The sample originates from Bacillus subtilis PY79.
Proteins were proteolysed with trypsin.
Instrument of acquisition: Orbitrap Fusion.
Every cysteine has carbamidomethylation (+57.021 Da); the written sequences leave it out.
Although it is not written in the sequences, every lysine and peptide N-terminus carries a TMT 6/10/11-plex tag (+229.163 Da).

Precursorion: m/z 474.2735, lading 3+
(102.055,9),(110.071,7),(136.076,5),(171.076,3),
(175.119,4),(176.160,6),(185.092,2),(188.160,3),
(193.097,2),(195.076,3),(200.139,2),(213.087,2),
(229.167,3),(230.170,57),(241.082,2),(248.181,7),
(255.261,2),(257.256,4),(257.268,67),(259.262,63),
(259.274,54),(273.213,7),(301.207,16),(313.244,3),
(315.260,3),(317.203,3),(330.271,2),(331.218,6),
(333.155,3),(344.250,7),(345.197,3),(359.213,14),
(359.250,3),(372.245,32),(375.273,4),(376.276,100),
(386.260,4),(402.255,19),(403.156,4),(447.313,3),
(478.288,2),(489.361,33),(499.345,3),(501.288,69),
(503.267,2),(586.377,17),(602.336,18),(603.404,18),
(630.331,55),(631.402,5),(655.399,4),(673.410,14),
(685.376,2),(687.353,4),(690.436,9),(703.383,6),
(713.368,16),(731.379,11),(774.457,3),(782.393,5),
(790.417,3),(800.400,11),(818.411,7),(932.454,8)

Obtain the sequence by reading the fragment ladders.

The precursor's neutral mass is 1419.799 Da, given m/z 474.2735 and charge 3+.

Reading the y ions from the C-terminus, with water plus a proton (19.018) as the start:
y1 376.276: +357.258 = K(+229.16)
y2 489.361: +113.085 = L/I
y3 603.404: +114.043 = N
y4 690.436: +87.032 = S
Remaining mass between the last y ion and MH+: 730.37 = an unread stretch

b fragments, read from the N-terminus, starting with one proton (1.007):
b1 301.207: +300.200 = A with the terminal +229.16
b2 372.245: +71.038 = A
b3 501.288: +129.043 = E
b4 630.331: +129.043 = E
b5 731.379: +101.048 = T
b6 818.411: +87.032 = S
b7 932.454: +114.043 = N
Step from the final b ion to the whole peptide (MH+ - H2O): 470.34 = perhaps K(+229.16) + L/I (order unknown)

Match = AAEETSNLK, mass (calc.) = 1419.798 Da. Note that the steps do not separate L from I.

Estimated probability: 0.99
Fragment ions: 102.06 Imm-E; 230.17 whole tag; 273.21 a1; 301.21 b1; 344.25 a2; 359.25 y1-NH3; 372.25 b2; 376.28 y1; 489.36 y2; 501.29 b3; 586.38 y3-NH3; 602.34 a4; 603.40 y3; 630.33 b4; 673.41 y4-NH3; 690.44 y4; 703.38 a5; 713.37 b5-H2O; 731.38 b5; 774.46 y5-NH3; 790.42 a6; 800.40 b6-H2O; 818.41 b6; 932.45 b7